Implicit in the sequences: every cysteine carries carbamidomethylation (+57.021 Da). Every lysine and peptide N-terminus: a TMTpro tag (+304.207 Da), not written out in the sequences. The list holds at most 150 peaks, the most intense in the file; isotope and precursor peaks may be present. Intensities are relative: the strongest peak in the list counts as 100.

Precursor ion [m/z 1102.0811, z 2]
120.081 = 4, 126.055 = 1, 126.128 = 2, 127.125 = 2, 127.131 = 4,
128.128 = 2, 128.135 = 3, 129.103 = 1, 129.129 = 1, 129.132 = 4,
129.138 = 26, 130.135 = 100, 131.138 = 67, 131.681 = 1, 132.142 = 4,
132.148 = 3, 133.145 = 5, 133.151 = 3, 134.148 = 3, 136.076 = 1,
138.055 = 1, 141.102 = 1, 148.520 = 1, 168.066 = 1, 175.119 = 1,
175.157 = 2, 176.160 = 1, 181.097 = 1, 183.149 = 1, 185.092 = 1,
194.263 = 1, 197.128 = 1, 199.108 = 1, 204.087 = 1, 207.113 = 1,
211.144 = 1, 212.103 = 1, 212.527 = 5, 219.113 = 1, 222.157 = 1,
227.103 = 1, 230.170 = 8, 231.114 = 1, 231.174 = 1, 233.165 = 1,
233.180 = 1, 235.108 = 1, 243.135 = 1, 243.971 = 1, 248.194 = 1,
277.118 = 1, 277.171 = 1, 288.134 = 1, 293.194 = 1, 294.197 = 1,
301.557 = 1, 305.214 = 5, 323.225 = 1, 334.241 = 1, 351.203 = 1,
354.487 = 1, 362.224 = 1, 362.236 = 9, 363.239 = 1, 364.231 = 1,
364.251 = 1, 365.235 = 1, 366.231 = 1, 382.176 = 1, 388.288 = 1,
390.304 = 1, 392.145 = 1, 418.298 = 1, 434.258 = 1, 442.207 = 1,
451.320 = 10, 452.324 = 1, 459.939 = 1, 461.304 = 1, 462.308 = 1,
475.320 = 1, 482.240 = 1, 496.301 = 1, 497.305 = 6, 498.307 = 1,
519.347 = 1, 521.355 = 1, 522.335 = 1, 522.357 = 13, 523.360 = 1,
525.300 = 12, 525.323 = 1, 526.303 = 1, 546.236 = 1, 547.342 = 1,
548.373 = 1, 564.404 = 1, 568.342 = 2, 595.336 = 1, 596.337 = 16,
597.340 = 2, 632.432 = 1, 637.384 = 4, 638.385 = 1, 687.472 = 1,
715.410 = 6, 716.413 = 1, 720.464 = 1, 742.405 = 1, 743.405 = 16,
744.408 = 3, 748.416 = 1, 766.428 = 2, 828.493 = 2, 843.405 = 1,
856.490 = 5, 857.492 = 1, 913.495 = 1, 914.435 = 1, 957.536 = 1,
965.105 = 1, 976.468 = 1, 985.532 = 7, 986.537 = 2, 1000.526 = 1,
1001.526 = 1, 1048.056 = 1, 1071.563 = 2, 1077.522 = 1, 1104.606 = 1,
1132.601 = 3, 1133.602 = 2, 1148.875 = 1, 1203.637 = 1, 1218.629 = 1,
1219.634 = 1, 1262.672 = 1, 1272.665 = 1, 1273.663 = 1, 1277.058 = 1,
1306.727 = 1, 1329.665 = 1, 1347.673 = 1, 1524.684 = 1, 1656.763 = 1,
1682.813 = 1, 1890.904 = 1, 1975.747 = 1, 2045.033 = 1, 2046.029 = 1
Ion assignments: tag reporter = 130.135 | tag reporter = 131.138 | tag reporter = 129.138 | b3+ = 596.337 | b4+ = 743.405 | y2+ = 522.357 | b2+ = 525.300 | y1+ = 451.320 | b1+ = 362.236 | b6+ = 985.532 | a2+ = 497.305 | a4+ = 715.410 | b5+ = 856.490 | tag reporter = 133.145 | whole tag = 305.214 | tag reporter = 127.131 | tag reporter = 129.132 | tag reporter = 132.142 | immonium F = 120.081 | y3+ = 637.384 | tag reporter = 134.148 | tag reporter = 128.135 | tag reporter = 132.148 | tag reporter = 133.151 | b7+ = 1132.601 | b4+ 13C = 744.408 | a3+ = 568.342 | tag reporter = 128.128 | tag reporter = 127.125 | tag reporter = 126.128 | y4+ = 766.428 | b3+ 13C = 597.340 | y7+ = 1071.563 | b6+ 13C = 986.537 | a5+ = 828.493 | b7+ 13C = 1133.602 | b2+ 13C = 526.303 | y2+ 13C = 523.360 | b8+ = 1203.637 | y6+ = 1000.526 | a4+ 13C = 716.413 | b5+ 13C = 857.492 | y5+ = 913.495 | immonium Y = 136.076 | a1+ = 334.241 | internal YA = 235.108 | y8+ = 1218.629 | y8+ 13C = 1219.634 | b9-H2O+ = 1272.665 | a6+ = 957.536 | y9+ = 1347.673 | y3+ 13C = 638.385 | a2+ 13C = 498.307 | internal YA-CO = 207.113 | y1+ 13C = 452.324 | y9-H2O+ = 1329.665 | tag reporter = 129.129 | internal AF = 219.113 | y4-H2O+ = 748.416 | a7+ = 1104.606 | internal IE = 243.135 | y6+ 13C = 1001.526 | b1+ 13C = 363.239 | internal EF = 277.118 | internal YAF = 382.176 | internal FED = 392.145 | b9-H2O+ 13C = 1273.663
Possible peptides:
  GYAFIEFASFEDAK - confident
Modified residues: only the fixed ones; Formula: C92[13C]14H153N17[15N]4O29; Share of listed intensity explained: 87%; Bond coverage: 13 of 13; Observed mass: 2202.148 Da

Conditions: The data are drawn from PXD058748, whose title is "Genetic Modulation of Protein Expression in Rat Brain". This one is from Rattus norvegicus. Sample details: material: whole brain. Proteins were cut into peptides with trypsin. Spectra were acquired by HCD fragmentation; the instrument was Orbitrap Fusion.